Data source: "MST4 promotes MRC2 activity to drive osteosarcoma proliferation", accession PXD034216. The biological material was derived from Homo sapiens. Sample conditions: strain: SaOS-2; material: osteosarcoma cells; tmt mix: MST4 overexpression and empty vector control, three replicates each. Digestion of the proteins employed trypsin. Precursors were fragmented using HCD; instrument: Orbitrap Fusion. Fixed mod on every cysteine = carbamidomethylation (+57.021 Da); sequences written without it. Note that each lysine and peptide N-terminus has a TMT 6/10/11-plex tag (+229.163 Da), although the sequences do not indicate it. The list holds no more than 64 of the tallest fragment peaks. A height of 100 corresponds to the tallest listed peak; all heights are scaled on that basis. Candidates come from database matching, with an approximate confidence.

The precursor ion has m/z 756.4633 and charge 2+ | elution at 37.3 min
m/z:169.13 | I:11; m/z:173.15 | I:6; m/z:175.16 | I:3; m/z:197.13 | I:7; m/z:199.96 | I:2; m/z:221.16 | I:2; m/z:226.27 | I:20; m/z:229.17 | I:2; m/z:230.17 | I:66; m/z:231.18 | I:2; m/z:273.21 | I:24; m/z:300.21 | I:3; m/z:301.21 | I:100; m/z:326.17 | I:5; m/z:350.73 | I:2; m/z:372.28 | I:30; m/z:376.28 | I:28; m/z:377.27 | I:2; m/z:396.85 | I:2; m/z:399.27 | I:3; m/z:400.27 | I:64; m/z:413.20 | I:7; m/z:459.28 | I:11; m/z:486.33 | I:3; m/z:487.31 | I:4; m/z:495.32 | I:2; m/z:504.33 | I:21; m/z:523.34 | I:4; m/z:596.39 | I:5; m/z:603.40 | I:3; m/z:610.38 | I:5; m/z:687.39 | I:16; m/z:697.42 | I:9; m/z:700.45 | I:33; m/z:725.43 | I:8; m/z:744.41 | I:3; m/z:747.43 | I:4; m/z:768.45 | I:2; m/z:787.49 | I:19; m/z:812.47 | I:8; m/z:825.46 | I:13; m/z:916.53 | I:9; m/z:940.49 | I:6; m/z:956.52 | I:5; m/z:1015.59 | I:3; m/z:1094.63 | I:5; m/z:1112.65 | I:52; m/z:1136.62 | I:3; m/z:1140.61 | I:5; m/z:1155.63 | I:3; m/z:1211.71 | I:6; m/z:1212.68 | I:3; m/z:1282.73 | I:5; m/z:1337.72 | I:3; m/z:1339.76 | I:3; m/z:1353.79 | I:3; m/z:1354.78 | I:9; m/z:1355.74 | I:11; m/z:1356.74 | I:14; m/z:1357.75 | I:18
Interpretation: AVPVESPVQK
ID confidence: very high
Modified residues: only the fixed ones
Monoisotopic mass: 1510.9125 Da
Precursor error: -0.3 ppm
Share of listed intensity explained: 71%
Protein: Adenosine 3'-phospho 5'-phosphosulfate transporter 1 (SLC35B2, Q8TB61)
Residues: 422-431
Protein's organism: Homo sapiens
Observed mass: 1510.912 Da
Residues the ladder does not order: none
Ion assignments: 169.13 internal-VP-CO; 197.13 internal-VP; 230.17 cleaved tag; 273.21 a1+; 301.21 b1+; 326.17 internal-PVE; 372.28 a2+; 376.28 y1+; 400.27 b2+; 413.20 internal-PVES; 486.33 y2-H2O+; 487.31 y2-NH3+; 504.33 y2+; 596.39 b4+; 603.40 y3+; 700.45 y4+; 725.43 b5+; 787.49 y5+; 812.47 b6+; 916.53 y6+; 1015.59 y7+; 1094.63 y8-H2O+; 1112.65 y8+; 1211.71 y9+